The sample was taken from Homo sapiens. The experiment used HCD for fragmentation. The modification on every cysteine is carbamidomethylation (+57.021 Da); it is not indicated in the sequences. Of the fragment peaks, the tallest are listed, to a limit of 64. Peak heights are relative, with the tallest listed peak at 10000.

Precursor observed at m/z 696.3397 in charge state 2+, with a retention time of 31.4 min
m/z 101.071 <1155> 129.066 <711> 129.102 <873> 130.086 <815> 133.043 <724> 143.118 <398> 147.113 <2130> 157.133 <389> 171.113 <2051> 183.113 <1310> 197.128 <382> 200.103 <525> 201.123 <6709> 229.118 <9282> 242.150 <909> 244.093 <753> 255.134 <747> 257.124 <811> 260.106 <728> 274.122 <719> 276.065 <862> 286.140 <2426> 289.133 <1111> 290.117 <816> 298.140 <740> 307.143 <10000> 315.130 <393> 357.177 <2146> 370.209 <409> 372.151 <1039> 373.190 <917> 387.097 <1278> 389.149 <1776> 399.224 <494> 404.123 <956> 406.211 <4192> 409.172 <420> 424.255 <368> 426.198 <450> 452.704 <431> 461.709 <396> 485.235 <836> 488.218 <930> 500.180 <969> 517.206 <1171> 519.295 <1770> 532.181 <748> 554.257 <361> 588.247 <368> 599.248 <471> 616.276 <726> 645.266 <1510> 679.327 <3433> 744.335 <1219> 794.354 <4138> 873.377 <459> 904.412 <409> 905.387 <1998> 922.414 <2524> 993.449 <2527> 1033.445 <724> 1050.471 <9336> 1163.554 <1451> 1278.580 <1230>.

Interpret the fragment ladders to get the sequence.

From precursor m/z 696.3397 and charge 2+, the neutral mass comes to 1390.665 Da.

The y ladder begins at 19.018 (water plus a proton) and is read from the C-terminus:
y1 147.113: +128.095 = K
y2 307.143: +160.030 = C(+57.02)
y3 406.211: +99.068 = V
y4 519.295: +113.084 = L/I
y5 679.327: +160.032 = C(+57.02)
y6 794.354: +115.027 = D
y7 922.414: +128.060 = Q
y8 993.449: +71.035 = A
y9 1050.471: +57.022 = G
y10 1163.554: +113.083 = L/I
y11 1278.580: +115.026 = D
Gap from the last y ion to MH+: 113.09 = L/I

For the b series, read from the N-terminus and start from a proton (1.007):
b2 229.118: +228.111 = a gap that may be D + L/I, or E + V, or M + P (this step gives no order)
b4 399.224: +170.106 = a gap that may be A + V, or G + L/I (this step gives no order)
b? 873.377: +474.153 = an unread stretch

The peptide that matches is IDIGAQDCLVCK, with a calculated mass of 1390.658 Da. The steps do not tell L from I, so the letters chosen there are not shown by the ladders.

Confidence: secure, 99%
Identified fragments:
y1+	147.113
y2+	307.143
y3+	406.211
y4+	519.295
y5+	679.327
y6+	794.354
y7+	922.414
y7++	461.709
y8+	993.449
y9+	1050.471
y10+	1163.554
y11+	1278.580
b2+	229.118
b4+	399.224
b8+	873.377
y1-H2O+	129.102
y1-NH3+	130.086
y2-H2O+	289.133
y2-NH3+	290.117
y7-NH3+	905.387
y7-H2O++	452.704
y8-H2O++	488.218
y9-NH3+	1033.445
a2+	201.123
internal GA	129.066
internal IG-CO	143.118
internal IG	171.113
internal AQ	200.103
internal IGA	242.150
internal QD	244.093
internal GAQ	257.124
internal VC	260.106
internal CL	274.122
internal DC	276.065
internal DIG	286.140
internal AQD	315.130
internal DIGA	357.177
internal IGAQ	370.209
internal GAQD	372.151
internal CLV	373.190
internal DCL	389.149
internal QDC	404.123
internal QDCL	517.206
immonium Q	101.071
immonium C(cam)	133.043